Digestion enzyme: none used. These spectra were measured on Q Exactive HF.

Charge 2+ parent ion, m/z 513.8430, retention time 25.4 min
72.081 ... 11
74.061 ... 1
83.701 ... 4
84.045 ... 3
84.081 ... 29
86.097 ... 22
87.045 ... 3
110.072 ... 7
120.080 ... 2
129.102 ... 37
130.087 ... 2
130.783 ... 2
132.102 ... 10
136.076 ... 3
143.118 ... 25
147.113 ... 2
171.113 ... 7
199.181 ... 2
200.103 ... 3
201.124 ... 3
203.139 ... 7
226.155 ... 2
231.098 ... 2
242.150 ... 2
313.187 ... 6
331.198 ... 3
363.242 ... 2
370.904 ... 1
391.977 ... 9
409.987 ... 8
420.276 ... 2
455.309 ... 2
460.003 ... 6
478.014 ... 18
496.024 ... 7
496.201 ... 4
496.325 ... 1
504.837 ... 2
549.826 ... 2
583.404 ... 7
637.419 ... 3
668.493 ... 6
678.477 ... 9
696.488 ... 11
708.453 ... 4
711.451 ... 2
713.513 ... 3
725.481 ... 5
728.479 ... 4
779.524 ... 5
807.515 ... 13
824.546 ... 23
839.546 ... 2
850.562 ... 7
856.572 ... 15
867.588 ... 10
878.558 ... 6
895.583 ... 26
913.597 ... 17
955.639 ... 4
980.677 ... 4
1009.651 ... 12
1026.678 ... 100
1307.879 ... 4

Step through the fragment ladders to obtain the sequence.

For the precursor at m/z 513.8430 in charge state 2+, the neutral mass is 1025.671 Da.

The y-ion series, read from the C-terminus, with a start of 19.018 (water plus a proton):
y1 132.102: +113.084 = L/I
y2 203.139: +71.037 = A
y3 331.198: +128.059 = Q
y? 728.479: +397.281 = an open gap
y? 856.572: +128.093 = K
y? 955.639: +99.067 = V
From the last y ion to the whole peptide (MH+): 71.04 = A

The b ions, taken from the N-terminus, build up from a proton (1.007):
b2 171.113: +170.106 = maybe A + V, or G + L/I; order not shown
b4 455.309: +284.196 = maybe K + R; order not shown
b5 583.404: +128.095 = K
b6 696.488: +113.084 = L/I
b7 824.546: +128.058 = Q
b8 895.583: +71.037 = A
What is left from the last b ion to MH+ less water: 113.09 = L/I

Across the two ladders, b 455.309 to the complement of y 728.479: 156.10 = R

The peptide that matches is AVKRKIQAL, with a calculated mass of 1025.671 Da. These steps cannot tell L from I.

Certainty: almost certain
Annotation: 132.102 is y1 +L | 203.139 is y2 +A | 331.198 is y3 +Q | 728.479 is y6 +RKI | 856.572 is y7 +K | 955.639 is y8 +V | 171.113 is b2 +AV | 455.309 is b4 +KR | 583.404 is b5 +K | 696.488 is b6 +I | 824.546 is b7 +Q | 895.583 is b8 +A | 313.187 is y3-H2O | 711.451 is y6-NH3 | 839.546 is y7-NH3 | 420.276 is y7-NH3²⁺ | 678.477 is b6-H2O | 807.515 is b7-NH3 | 878.558 is b8-NH3 | 143.118 is a2 | 668.493 is a6 | 867.588 is a8 | 504.837 is precursor-H2O²⁺ | 1026.678 is precursor | 72.081 is V immonium | 84.045 is Q-NH3 immonium | 84.081 is K-NH3 immonium | 86.097 is L/I immonium